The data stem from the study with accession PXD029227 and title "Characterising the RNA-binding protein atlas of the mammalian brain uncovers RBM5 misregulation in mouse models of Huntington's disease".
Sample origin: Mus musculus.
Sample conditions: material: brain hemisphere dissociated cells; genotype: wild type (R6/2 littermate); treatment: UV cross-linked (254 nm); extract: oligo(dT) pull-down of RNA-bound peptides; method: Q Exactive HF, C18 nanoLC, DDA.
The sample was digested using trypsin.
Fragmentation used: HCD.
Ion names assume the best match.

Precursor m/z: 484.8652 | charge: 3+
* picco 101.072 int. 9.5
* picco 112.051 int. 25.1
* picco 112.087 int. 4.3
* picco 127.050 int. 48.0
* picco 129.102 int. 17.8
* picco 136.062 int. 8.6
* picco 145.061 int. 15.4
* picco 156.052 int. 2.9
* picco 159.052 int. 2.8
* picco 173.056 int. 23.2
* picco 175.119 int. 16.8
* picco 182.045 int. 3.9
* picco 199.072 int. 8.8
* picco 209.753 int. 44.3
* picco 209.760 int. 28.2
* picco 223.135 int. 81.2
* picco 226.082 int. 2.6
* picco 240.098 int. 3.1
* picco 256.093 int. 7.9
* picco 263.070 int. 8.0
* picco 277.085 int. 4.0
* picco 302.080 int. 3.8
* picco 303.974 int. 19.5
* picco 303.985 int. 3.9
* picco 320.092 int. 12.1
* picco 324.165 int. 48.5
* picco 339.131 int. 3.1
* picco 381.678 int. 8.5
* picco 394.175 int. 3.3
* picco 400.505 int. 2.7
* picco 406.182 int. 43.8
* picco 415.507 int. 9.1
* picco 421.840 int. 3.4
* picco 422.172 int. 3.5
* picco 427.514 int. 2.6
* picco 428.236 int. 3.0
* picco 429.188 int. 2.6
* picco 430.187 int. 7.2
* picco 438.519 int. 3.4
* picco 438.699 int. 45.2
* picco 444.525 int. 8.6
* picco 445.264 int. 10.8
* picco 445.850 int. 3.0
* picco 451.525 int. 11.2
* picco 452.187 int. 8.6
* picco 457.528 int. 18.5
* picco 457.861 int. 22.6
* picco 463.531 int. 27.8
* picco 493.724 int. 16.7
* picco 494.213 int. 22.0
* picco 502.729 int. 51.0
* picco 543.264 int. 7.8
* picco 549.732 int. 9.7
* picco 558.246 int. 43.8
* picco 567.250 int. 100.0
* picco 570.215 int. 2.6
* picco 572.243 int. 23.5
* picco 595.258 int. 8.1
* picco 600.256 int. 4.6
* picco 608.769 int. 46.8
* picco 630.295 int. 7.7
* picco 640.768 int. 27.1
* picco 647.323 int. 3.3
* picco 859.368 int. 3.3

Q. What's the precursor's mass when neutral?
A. The neutral mass is 1451.574 Da, from (m/z − 1.00728) × 3.

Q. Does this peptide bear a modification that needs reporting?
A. Yes, this peptide carries oxidation on M3.

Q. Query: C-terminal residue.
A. That is arginine (R).

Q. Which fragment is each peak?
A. 101.072 is imm. Q | 112.087 is imm. R-NH3 | 145.061 is a2+ | 173.056 is b2+ | 175.119 is y1+ | 223.135 is y3++ | 256.093 is b3-CH4SO+ | 263.070 is int(DM[Oxidation]) | 277.085 is int(M[Oxidation]E) | 302.080 is b3-H2O+ | 320.092 is b3+ | 324.165 is y5++ | 381.678 is y6++ | 427.514 is y10+++ | 428.236 is y3-NH3+ | 430.187 is y7-NH3++ | 438.699 is y7++ | 445.264 is y3+ | 463.531 is parent-CH4SO+++ | 493.724 is y8-H2O++ | 494.213 is y8-NH3++ | 502.729 is y8++ | 543.264 is y4-NH3+ | 558.246 is y9-H2O++ | 567.250 is y9++ | 608.769 is y10-CH4SO++ | 630.295 is y5-NH3+ | 640.768 is y10++ | 647.323 is y5+ | 859.368 is y7-NH3+

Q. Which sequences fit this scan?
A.
- GDM[Oxidation]EQNDSDNRR: confident, 99%